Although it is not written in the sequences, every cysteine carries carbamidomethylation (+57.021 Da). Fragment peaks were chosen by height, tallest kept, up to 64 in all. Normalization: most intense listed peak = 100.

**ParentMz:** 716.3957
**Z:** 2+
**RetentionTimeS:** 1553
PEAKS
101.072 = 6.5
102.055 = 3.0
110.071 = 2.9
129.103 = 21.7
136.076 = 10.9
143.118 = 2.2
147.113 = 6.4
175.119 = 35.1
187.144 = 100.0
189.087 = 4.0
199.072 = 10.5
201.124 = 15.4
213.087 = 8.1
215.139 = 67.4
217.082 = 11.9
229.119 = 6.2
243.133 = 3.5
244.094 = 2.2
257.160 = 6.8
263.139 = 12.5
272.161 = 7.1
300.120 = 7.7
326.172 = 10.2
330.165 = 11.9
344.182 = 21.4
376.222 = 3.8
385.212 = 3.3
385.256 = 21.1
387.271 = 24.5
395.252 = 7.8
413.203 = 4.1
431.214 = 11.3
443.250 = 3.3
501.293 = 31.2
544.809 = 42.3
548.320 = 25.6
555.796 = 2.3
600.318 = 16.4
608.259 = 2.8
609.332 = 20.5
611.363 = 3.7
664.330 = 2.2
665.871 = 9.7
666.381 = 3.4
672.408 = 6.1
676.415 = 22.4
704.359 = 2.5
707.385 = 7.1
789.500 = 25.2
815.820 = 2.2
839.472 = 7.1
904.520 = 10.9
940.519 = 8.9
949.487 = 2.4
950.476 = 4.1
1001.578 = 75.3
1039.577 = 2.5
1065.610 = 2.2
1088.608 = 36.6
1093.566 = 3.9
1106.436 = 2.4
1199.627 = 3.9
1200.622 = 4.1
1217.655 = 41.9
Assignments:
imm. E 102.055
imm. Y 136.076
y1+ 175.119
a2+ 187.144
internal-ES-CO 189.087
internal-ES-H2O 199.072
internal-DI-CO 201.124
internal-PD 213.087
b2+ 215.139
internal-ES 217.082
internal-DI 229.119
internal-LE 243.133
internal-SPD 300.120
b3-H2O+ 326.172
internal-LES 330.165
b3+ 344.182
y3+ 385.256
y6++ 395.252
b4-H2O+ 413.203
b4+ 431.214
y8++ 501.293
y9++ 544.809
y4+ 548.320
y10++ 609.332
y11++ 665.871
y5+ 676.415
prec-H2O++ 707.385
y6+ 789.500
y7+ 904.520
y8+ 1001.578
y9+ 1088.608
y10-NH3+ 1200.622
y10+ 1217.655
Matches: {"TLESPDIKYPLR": "99%"}
Theoretical neutral mass: 1430.7769 Da
Cleavages seen: 10 of 11
Source protein: NADH-cytochrome b5 reductase 3 (CYB5R3, P00387)
Organism: Homo sapiens
Neutral mass: 1430.777 Da
Stretches of unproven order: P10-L11

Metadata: The analysed material came from Homo sapiens. Sample details: run type: fraction series; strain: Hep3B; material: cells; health: hepatocellular carcinoma; method: Q Exactive, data-dependent LC-MS/MS; fraction: fraction 4. Frag. method: HCD.